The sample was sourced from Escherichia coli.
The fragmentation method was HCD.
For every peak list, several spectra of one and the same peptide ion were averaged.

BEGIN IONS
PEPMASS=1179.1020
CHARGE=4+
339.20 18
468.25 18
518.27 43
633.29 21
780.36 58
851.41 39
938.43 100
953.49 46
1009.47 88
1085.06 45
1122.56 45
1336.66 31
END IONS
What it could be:
1. LDAQGRPIPLIAETGGMNAMIVDSSALTEQVVVDVLASAFDSAGQR (prob. 0.60)
Fragment annotation:
938.43 y9
1009.47 y10
780.36 y7
953.49 b19 2+
1122.56 y11
518.27 y5
1336.66 y13
633.29 y6